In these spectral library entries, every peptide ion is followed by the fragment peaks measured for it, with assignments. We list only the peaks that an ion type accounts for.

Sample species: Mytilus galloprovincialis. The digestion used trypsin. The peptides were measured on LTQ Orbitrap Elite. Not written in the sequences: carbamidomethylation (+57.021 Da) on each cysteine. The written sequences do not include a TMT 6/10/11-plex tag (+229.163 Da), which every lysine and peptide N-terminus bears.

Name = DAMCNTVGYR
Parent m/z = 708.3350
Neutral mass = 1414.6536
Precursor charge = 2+
133.04 [33] <immonium C(cam)>
136.08 [94] <immonium Y>
158.09 [48] <y1-NH3>
175.12 [94] <y1>
230.17 [88] <whole tag>
321.16 [31] <y2-NH3>
345.20 [83] <b1>
376.13 [31] <CNT internal>
378.18 [24] <y3-NH3>
388.24 [28] <a2>
395.20 [27] <y3>
416.23 [59] <b2>
494.27 [27] <y4>
519.28 [25] <a3>
547.27 [89] <b3>
692.34 [24] <y6-NH3>
821.35 [79] <b5>
894.40 [27] <a6>
922.39 [27] <b6>
1000.43 [17] <y8>
1071.47 [100] <y9>
END
Confidence in the match: 99%

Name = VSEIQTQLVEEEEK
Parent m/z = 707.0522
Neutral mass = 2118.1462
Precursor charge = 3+
101.07 [12] <immonium Q>
212.10 [17] <QT-H2O internal>
230.11 [14] <QT internal>
230.17 [47] <whole tag>
376.27 [28] <y1>
505.31 [19] <y2>
517.32 [13] <a3>
545.31 [100] <b3>
630.40 [12] <a4>
634.36 [32] <y3>
658.39 [87] <b4>
763.40 [19] <y4>
786.45 [55] <b5>
869.49 [11] <b6-H2O>
887.49 [22] <b6>
892.44 [45] <y5>
991.51 [23] <y6>
1015.55 [37] <b7>
1128.64 [11] <b8>
1461.75 [11] <y10>
END
Confidence in the match: 99%